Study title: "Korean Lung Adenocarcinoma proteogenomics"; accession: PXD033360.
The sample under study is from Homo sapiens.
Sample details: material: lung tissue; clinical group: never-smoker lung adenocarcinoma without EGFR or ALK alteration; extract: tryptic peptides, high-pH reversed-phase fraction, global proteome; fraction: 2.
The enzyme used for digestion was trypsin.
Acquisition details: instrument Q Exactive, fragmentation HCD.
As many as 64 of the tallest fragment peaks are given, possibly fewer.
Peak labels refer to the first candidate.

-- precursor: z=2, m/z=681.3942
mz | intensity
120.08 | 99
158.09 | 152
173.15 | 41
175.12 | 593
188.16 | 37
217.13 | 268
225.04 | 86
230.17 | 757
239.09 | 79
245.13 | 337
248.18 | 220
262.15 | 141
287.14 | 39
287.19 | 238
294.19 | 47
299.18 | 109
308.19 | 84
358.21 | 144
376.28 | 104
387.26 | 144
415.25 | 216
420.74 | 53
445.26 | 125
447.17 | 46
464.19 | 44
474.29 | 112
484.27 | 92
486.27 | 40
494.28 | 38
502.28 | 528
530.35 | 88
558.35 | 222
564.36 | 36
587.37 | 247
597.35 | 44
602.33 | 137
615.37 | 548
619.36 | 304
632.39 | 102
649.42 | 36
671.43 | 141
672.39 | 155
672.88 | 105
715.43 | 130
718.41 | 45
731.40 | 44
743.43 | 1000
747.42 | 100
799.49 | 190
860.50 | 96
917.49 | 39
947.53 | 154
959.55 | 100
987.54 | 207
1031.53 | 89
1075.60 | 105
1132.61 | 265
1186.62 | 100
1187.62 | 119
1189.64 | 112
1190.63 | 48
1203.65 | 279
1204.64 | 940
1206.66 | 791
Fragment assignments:
ion	m/z
immonium F	120.08
y1-NH3	158.09
y1	175.12
whole tag	230.17
y2-NH3	245.13
y2	262.15
b1	287.19
y3-NH3	358.21
a2	387.26
b2	415.25
a3	474.29
b3-H2O	484.27
internal IQPF	486.27
b3	502.28
a4	587.37
b4-H2O	597.35
y5-NH3	602.33
b4	615.37
y5	619.36
parent-H2O^2	672.39
parent-NH3^2	672.88
a5	715.43
b5	743.43
y6	747.42
y7	860.50
y8	947.53
a7	959.55
b7	987.54
y9	1075.60
Sequence: (+229.16)-GQSIQPFISR
ID confidence: high, 90%
Runners-up: nothing close
Chemical formula: C58[13C]4H101N16[15N]O17
Precursor mass error: +5.3 ppm
Bond coverage: 8 of 9
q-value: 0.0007
Source protein: Collagen alpha-5(IV) chain (COL4A5, P29400)
Position in protein: 1554-1563
Precursor neutral mass: 1360.774 Da
Order not shown by the fragments: P6-F7